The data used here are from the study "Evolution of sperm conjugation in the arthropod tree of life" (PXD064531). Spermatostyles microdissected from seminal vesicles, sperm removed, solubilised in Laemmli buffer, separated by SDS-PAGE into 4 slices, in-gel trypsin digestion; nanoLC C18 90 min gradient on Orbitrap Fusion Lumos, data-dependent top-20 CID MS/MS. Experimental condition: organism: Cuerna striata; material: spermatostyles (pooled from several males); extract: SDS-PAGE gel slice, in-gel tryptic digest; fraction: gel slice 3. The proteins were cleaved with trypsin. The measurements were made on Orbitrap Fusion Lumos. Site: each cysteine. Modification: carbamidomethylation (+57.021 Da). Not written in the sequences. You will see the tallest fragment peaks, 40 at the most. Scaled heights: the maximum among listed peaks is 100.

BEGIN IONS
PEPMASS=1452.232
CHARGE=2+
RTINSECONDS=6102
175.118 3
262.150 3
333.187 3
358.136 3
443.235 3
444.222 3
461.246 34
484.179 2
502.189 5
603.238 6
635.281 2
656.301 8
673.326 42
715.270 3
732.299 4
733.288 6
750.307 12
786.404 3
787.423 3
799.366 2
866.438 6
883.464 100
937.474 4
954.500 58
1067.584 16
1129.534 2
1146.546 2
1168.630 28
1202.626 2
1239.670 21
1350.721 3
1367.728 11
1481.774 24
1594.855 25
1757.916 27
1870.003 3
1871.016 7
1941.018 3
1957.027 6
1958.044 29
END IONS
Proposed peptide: FTGSQNDPVSLYLNQATLAPLPDQASR, 99%
Formula: C127H199N35O43 | Calculated mass: 2902.4461 Da | Intensity explained: 93% | Cleavages seen: 19 of 26 | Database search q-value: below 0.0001 | Protein match: Cytosol aminopeptidase domain-containing protein (g.16068, A0A1B6FD08) | Location: 59-85 | Order not fixed by the main ion series: F1-N6, P8-V9, P22-D23
Explained peaks:
175.118 y1
262.150 y2
333.187 y3
358.136 internal QND
443.235 y4-H2O
444.222 y4-NH3
461.246 y4
635.281 b6
656.301 y6-NH3
673.326 y6
732.299 b7-H2O
733.288 b7-NH3
750.307 b7
786.404 y7
866.438 y8-NH3
883.464 y8
937.474 y9-NH3
954.500 y9
1067.584 y10
1146.546 b11
1168.630 y11
1239.670 y12
1367.728 y13
1481.774 y14
1594.855 y15
1757.916 y16
1871.016 y17
1941.018 y18-NH3
1958.044 y18